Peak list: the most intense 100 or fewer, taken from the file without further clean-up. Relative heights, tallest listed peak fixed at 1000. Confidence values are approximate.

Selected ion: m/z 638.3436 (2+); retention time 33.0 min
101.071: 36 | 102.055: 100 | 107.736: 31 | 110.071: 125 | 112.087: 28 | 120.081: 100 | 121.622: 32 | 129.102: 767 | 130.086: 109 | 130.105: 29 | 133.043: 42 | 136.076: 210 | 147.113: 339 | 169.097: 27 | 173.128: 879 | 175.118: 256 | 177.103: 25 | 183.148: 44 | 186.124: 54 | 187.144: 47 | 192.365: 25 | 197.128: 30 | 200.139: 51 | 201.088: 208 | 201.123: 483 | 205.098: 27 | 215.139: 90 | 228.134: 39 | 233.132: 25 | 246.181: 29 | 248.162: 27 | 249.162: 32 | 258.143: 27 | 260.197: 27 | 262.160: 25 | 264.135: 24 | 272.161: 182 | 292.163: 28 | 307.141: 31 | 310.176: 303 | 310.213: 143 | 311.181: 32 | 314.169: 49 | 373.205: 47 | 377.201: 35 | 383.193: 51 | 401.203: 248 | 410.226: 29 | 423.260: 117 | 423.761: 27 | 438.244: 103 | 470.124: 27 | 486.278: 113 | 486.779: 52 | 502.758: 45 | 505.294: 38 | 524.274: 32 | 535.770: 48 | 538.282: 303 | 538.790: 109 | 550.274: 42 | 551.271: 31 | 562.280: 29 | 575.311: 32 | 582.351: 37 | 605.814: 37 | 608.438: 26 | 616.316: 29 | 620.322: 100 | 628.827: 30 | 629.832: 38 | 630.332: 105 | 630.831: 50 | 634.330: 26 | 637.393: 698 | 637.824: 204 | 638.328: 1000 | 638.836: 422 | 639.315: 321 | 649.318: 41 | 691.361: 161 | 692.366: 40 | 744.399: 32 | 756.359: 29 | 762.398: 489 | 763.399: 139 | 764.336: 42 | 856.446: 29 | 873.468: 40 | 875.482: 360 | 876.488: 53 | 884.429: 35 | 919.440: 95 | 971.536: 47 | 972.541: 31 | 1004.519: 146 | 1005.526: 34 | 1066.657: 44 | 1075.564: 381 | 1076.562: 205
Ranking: {"SIAEIAADKTEK": "confident, 99%"}
Precursor mass error: +0.7 ppm | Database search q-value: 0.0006 | Order not fixed by the main ion series: S1-I2, T10-E11
Explained peaks:
- imm(E), 102.055
- y1-H2O, 129.102
- y1-NH3, 130.086
- y1-H2O+i, 130.105
- y1, 147.113
- a2, 173.128
- int. AE, 201.088
- b2, 201.123
- y2-H2O, 258.143
- b3, 272.161
- int. IAE, 314.169
- a4, 373.205
- y3, 377.201
- b4-H2O, 383.193
- b4, 401.203
- y8^2, 438.244
- y9^2, 502.758
- y4, 505.294
- y10^2, 538.282
- y5, 620.322
- precursor-NH3^2, 629.832
- y6, 691.361
- y6+i, 692.366
- y7-H2O, 744.399
- y7, 762.398
- y7+i, 763.399
- y8, 875.482
- y8+i, 876.488
- y9, 1004.519
- y9+i, 1005.526
- y10, 1075.564
- y10+i, 1076.562

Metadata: The protein sample was treated with trypsin for digestion.